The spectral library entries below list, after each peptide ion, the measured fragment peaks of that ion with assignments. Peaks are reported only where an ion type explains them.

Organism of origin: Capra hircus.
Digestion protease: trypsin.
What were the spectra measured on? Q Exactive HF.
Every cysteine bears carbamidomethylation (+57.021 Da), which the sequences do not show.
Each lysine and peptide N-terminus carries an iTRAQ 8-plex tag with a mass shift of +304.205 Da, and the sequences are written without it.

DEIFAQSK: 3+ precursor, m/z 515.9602
  549.28 / 100 = b2+
  662.36 / 54 = b3+
  420.24 / 44 = b1+
  538.35 / 27 = y2+
  451.31 / 27 = y1+
  521.28 / 19 = a2+
  634.37 / 17 = a3+
  809.43 / 15 = b4+
  101.07 / 13 = Imm-Q
  305.21 / 10 = cleaved tag
  649.38 / 9 = y3-NH3+
  102.05 / 9 = Imm-E
  324.70 / 8 = y3-H2O++
  191.12 / 8 = internal FA-CO
  200.10 / 6 = internal AQ
  781.43 / 5 = a4+
  219.11 / 4 = internal FA
  666.40 / 4 = y3+
  737.45 / 4 = y4+
Certainty: 99%

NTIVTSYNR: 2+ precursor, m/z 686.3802
  175.12 / 100 = y1+
  419.25 / 84 = b1+
  739.38 / 69 = y6+
  520.30 / 64 = b2+
  136.08 / 63 = Imm-Y
  953.51 / 58 = y8+
  852.46 / 54 = y7+
  640.30 / 50 = y5+
  272.14 / 46 = y2-NH3+
  633.38 / 38 = b3+
  539.26 / 31 = y4+
  732.45 / 27 = b4+
  158.09 / 26 = y1-NH3+
  112.09 / 26 = Imm-R-NH3
  502.29 / 20 = b2-H2O+
  435.20 / 18 = y3-NH3+
  623.28 / 17 = y5-NH3+
  615.37 / 16 = b3-H2O+
  605.39 / 15 = a3+
Certainty: 99%

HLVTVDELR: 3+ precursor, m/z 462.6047
  110.07 / 100 = Imm-H
  221.64 / 78 = b1++
  442.27 / 73 = b1+
  732.39 / 38 = y6+
  288.20 / 29 = y2+
  175.12 / 29 = y1+
  414.27 / 23 = a1+
  417.25 / 23 = y3+
  831.46 / 19 = y7+
  173.13 / 13 = internal VT-CO
  278.18 / 12 = b2++
  631.34 / 11 = y5+
  532.27 / 10 = y4+
  245.08 / 10 = internal DE
  158.09 / 10 = y1-NH3+
  271.18 / 10 = y2-NH3+
  316.15 / 8 = internal TVD
  201.12 / 8 = internal VT
  944.54 / 6 = y8+
  555.35 / 5 = b2+
  445.19 / 4 = internal TVDE
  515.25 / 4 = y4-NH3+
Certainty: 99%

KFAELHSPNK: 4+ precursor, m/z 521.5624
  110.07 / 100 = Imm-H
  542.83 / 68 = b4++
  451.31 / 35 = y1+
  305.21 / 21 = cleaved tag
  369.26 / 20 = b1++
  599.37 / 18 = b5++
  478.31 / 18 = b3++
  565.36 / 17 = y2+
  662.41 / 16 = y3+
  442.79 / 14 = b2++
  548.33 / 9 = y2-NH3+
Certainty: 99%

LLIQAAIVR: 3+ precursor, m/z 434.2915
  418.29 / 100 = b1+
  531.38 / 63 = b2+
  529.34 / 39 = y5+
  657.41 / 32 = y6+
  175.12 / 31 = y1+
  458.31 / 20 = y4+
  257.16 / 17 = y2-NH3+
  640.38 / 17 = y6-NH3+
  101.07 / 14 = Imm-Q
  274.19 / 14 = y2+
  390.30 / 13 = a1+
  271.14 / 11 = internal QAA
  387.27 / 10 = y3+
  503.38 / 9 = a2+
  770.48 / 8 = y7+
Certainty: 99%

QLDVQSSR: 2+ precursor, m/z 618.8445
  576.31 / 100 = y5+
  433.27 / 48 = b1+
  661.38 / 45 = b3+
  175.12 / 39 = y1+
  804.42 / 34 = y7+
  691.34 / 29 = y6+
  158.09 / 19 = y1-NH3+
  477.24 / 14 = y4+
  101.07 / 14 = Imm-Q
  245.12 / 13 = y2-NH3+
  349.18 / 12 = y3+
  332.16 / 12 = y3-NH3+
  760.45 / 11 = b4+
  112.09 / 10 = Imm-R-NH3
  460.22 / 10 = y4-NH3+
  546.36 / 8 = b2+
  228.14 / 8 = internal VQ
  262.15 / 8 = y2+
  405.27 / 7 = a1+
Certainty: 99%